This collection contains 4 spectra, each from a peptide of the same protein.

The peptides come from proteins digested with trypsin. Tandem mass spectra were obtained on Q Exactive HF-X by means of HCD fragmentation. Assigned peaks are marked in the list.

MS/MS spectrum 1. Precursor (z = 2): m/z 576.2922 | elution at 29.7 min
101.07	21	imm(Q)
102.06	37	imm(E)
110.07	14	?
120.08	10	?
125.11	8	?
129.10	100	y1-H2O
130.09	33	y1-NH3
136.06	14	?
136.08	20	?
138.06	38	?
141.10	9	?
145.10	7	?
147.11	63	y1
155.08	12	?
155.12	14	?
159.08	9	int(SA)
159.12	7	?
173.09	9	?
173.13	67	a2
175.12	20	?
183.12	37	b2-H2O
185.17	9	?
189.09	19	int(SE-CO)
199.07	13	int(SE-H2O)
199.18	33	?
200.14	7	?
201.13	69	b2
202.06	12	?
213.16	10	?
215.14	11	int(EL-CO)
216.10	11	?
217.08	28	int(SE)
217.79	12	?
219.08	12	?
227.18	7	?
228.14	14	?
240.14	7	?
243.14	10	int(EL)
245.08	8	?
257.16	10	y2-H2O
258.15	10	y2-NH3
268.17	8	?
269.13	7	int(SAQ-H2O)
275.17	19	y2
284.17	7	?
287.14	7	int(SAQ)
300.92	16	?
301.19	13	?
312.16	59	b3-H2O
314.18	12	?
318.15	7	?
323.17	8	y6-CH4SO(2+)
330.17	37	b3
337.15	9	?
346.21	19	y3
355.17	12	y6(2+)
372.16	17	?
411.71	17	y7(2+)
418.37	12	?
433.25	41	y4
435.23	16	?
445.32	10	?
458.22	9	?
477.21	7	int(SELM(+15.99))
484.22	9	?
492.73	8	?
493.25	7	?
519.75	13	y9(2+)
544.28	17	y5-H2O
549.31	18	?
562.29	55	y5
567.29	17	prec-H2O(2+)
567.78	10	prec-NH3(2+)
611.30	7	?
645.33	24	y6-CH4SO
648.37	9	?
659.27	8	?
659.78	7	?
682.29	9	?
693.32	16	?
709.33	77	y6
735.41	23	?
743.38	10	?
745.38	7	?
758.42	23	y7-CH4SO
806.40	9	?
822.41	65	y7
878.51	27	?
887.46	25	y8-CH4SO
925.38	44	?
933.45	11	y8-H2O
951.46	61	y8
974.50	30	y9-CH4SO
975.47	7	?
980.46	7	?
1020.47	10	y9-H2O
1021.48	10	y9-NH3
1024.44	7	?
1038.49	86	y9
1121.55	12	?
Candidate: LSELM(+15.99)ESAQK (near certain, 99%)

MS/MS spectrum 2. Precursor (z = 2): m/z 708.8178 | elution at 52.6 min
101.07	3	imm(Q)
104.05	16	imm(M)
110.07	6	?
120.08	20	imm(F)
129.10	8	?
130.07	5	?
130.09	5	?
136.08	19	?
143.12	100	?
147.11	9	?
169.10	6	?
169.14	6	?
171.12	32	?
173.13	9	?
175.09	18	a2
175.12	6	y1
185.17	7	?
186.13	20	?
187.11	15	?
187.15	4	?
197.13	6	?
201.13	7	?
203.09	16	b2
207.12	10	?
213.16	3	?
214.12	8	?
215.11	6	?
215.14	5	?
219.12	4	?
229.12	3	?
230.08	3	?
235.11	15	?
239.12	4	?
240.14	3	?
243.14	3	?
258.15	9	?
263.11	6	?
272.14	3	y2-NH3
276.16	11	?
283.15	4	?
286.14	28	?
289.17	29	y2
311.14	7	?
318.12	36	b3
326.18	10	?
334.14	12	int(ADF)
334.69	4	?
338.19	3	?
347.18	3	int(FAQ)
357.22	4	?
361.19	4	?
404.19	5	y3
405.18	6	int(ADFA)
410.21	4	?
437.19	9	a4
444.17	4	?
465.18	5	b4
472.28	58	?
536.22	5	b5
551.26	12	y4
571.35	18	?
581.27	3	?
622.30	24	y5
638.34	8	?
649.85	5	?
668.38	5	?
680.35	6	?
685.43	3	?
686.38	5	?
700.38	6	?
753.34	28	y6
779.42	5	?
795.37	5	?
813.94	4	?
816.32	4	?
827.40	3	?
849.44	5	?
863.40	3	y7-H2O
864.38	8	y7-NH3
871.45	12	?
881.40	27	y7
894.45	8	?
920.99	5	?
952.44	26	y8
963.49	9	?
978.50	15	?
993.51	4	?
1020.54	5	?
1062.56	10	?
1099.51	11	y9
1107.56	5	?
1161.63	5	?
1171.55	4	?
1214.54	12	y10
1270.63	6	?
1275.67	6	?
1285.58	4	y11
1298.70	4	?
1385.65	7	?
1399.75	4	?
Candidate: MADFAQMAFDNR (near certain, 99%)

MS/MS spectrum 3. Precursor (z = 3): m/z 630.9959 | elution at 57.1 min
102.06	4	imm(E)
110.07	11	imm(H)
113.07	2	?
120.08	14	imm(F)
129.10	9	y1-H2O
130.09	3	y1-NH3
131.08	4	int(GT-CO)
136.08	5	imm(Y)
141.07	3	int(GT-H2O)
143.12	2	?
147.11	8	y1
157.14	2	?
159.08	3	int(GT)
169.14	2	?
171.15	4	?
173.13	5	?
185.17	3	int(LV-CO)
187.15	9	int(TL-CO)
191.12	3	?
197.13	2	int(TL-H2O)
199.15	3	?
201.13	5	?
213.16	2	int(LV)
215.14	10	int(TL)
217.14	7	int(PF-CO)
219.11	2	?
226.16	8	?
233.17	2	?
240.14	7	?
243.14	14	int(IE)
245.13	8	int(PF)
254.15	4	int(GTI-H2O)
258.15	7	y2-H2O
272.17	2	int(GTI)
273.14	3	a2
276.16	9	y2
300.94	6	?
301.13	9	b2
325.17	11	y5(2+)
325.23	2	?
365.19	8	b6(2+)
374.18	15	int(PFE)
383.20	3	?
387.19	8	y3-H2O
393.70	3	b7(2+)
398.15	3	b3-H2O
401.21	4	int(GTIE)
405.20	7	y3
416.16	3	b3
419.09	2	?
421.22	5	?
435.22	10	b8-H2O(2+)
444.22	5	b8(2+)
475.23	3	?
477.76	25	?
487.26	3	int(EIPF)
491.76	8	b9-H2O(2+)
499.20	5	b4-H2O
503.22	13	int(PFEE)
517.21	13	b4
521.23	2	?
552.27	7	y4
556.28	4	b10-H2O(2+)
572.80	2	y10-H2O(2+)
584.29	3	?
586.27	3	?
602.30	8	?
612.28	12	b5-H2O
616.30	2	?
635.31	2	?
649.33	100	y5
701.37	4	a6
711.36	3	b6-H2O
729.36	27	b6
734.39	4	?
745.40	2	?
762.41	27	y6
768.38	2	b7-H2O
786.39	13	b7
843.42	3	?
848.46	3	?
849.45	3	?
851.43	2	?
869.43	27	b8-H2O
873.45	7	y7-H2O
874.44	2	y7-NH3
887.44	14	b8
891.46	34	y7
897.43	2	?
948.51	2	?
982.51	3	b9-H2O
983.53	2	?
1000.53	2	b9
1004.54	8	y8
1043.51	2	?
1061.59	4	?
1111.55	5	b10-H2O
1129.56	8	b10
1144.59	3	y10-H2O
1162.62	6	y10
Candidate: HYDTLVGTIEIPFEEK (near certain, 99%)

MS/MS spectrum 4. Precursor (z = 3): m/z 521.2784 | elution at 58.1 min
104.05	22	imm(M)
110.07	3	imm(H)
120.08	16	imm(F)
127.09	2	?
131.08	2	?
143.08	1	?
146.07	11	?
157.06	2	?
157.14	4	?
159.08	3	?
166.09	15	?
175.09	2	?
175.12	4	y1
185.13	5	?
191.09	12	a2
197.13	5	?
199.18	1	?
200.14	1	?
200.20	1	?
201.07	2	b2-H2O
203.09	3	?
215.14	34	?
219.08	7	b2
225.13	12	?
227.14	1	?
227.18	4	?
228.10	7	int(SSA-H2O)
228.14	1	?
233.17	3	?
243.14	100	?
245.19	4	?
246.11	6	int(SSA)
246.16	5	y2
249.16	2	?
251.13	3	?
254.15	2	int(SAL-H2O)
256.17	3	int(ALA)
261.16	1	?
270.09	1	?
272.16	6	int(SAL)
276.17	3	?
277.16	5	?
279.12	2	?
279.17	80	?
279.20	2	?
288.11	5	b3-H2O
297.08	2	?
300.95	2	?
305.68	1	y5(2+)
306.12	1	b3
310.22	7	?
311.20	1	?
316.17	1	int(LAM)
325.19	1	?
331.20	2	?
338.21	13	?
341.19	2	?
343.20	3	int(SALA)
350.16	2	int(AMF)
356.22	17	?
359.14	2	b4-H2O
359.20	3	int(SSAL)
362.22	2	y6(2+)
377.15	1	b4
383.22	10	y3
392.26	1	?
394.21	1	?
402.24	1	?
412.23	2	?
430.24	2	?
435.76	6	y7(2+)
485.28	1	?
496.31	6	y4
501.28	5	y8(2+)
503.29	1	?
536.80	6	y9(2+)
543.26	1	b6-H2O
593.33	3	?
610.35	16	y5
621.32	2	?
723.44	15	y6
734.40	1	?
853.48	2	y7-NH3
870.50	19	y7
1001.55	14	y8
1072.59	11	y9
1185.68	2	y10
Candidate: MSSALAMFLNIHAR (near certain, 99%)

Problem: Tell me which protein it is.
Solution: M3 family oligoendopeptidase (RAK27_06750, A0AAW9JS55, Carnobacterium maltaromaticum).

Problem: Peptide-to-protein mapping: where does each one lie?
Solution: HYDTLVGTIEIPFEEK (171-186), MADFAQMAFDNR (336-347), MSSALAMFLNIHAR (449-462), LSELMESAQK (483-492).

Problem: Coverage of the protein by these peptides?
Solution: Out of 603 residues, 52; that is 9%.